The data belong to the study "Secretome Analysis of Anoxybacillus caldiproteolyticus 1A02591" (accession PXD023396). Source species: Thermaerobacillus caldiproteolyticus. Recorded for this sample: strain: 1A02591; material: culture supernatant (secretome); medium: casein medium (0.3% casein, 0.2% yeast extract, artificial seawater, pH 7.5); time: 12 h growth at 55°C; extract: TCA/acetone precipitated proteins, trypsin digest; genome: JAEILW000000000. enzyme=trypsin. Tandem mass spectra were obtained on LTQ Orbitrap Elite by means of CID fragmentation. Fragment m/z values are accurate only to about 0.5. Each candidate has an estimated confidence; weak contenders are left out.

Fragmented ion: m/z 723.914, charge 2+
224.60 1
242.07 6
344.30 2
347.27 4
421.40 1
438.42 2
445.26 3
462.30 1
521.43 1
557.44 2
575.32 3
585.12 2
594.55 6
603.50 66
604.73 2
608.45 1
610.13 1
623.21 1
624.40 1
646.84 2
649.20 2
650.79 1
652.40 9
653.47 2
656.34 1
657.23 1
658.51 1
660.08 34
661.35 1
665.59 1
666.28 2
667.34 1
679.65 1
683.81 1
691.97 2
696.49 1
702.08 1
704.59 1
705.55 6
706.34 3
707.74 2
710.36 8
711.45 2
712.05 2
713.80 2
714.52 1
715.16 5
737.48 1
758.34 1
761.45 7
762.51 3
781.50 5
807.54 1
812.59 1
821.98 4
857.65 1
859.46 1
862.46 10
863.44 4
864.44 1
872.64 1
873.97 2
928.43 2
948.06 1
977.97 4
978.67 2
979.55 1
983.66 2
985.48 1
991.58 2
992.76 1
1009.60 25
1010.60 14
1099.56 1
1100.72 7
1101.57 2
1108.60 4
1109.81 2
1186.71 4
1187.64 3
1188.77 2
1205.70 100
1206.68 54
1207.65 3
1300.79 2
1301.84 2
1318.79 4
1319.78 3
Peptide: KIPVFTGELDSLK (0.99)
Modified residues: none
Chemical formula: C67H111N15O20
Theoretical neutral mass: 1445.8130 Da
Matched intensity: 72%
Protein match: Putative ABC transport system substrate-binding protein (HNR31_001954, A0A7W0BY26)
Order not fixed by the main ion series: G7-E8, L9-D10, S11-K13
Fragment ions: y(11) (1205.70), y(11)(2+) (603.50), y(11) 13C (1206.68), y(12)(2+) (660.08), y(9) (1009.60), y(9) 13C (1010.60), y(8) (862.46), y(7) (761.45), b(10) (1100.72), prec-H2O(2+) (715.16), y(12) (1318.79), y(3) (347.27), y(8) 13C (863.44), y(10) (1108.60), y(7) 13C (762.51), y(5) (575.32), y(12) 13C (1319.78), y(4)-NH3 (445.26), b(10) 13C (1101.57), y(9)-H2O (991.58), y(9)-H2O 13C (992.76)